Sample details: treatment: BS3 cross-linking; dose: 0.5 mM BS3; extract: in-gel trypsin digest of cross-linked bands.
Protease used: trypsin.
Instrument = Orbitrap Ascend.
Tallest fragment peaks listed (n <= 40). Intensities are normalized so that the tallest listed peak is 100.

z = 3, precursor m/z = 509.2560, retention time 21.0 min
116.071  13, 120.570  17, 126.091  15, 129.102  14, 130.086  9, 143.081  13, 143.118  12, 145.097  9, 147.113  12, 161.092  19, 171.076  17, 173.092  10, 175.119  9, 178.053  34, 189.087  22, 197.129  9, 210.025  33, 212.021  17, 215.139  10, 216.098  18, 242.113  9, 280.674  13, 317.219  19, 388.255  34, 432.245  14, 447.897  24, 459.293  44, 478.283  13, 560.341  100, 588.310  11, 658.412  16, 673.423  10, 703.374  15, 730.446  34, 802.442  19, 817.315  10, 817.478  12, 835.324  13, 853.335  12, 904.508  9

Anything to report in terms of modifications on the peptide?
Yes, the peptide carries oxidation on M6 and acetylation on K14.

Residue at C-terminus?
Lysine (K).

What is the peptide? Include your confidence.
STASQM[Oxidation]SSGITAAK[Acetyl]K (0.90)

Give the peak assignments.
y1 147.11; y2 317.22; y3 388.26; y4 459.29; y5 560.34; y5 2+ 280.67; y6 673.42; y7 730.45; y8 817.48; y9 904.51; b2 189.09; b9 853.34; y1-H2O 129.10; y1-NH3 130.09; b2-H2O 171.08; b3-H2O 242.11; b9-H2O 835.32; a2 161.09; AA internal 143.08; TA-CO internal 145.10; TA internal 173.09; IT-H2O internal 197.13; IT internal 215.14; SQ internal 216.10; imm(K(ac)-NH3) 126.09; imm(K(ac)) 143.12

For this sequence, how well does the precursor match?
The theoretical m/z is 509.2557, which gives an error of +0.5 ppm.